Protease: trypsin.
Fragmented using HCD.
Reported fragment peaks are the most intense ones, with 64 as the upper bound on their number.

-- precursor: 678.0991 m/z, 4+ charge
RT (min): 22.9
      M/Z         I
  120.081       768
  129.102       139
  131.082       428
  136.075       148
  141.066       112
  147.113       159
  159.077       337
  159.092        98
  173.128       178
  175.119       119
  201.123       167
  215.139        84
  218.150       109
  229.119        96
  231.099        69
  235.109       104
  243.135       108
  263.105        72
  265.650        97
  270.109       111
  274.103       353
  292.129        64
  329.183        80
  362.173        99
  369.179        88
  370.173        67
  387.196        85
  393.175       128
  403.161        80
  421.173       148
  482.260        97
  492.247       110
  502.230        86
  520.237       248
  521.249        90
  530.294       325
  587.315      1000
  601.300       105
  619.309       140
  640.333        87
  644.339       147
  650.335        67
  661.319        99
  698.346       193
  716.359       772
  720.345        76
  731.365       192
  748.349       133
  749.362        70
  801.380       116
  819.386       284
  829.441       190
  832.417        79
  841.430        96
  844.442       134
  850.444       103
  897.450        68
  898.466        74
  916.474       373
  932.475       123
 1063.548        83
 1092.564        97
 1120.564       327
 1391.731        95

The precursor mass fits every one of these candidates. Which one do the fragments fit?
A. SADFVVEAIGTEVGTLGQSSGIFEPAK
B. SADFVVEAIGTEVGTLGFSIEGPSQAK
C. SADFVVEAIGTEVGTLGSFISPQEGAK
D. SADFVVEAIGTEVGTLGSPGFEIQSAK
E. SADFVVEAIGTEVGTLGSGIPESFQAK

B, i.e. SADFVVEAIGTEVGTLGFSIEGPSQAK.

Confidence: almost certain, 99%
Annotated peaks: 587.32 y(6)+ | 716.36 y(7)+ | 120.08 imm(F) | 131.08 a(2)+ | 916.47 y(9)+ | 274.10 b(3)+ | 159.08 b(2)+ | 1120.56 y(11)+ | 530.29 y(5)+ | 819.39 b(8)+ | 520.24 b(5)+ | 698.35 y(7)-H2O+ | 829.44 y(8)+ | 201.12 y(2)-NH3+ | 147.11 y(1)+ | 421.17 b(4)+ | 619.31 b(6)+ | 129.10 y(1)-H2O+ | 748.35 b(7)+ | 393.18 a(4)+ | 932.48 b(9)+ | 801.38 b(8)-H2O+ | 141.07 b(2)-H2O+ | 492.25 a(5)+ | 218.15 y(2)+ | 243.14 int. IE | 601.30 b(6)-H2O+ | 235.11 int. FS | 362.17 int. DFV | 265.65 y(5)++ | 229.12 int. VE | 1391.73 y(14)+ | 502.23 b(5)-H2O+ | 215.14 int. TL | 1063.55 y(10)+ | 403.16 b(4)-H2O+ | 329.18 y(3)-NH3+ | 898.47 y(9)-H2O+ | 263.11 int. DF | 231.10 int. TE | 370.17 int. GPSQ | 292.13 int. GFS
Likely co-fragmented peptide: DGHNLISLLEVLSGDSLPR, 3+, precursor 679.03. Ions: 175.12 y(1)+ | 644.34 y(6)+ | 731.37 y(7)+ | 850.44 b(8)+ | 1092.56 b(10)+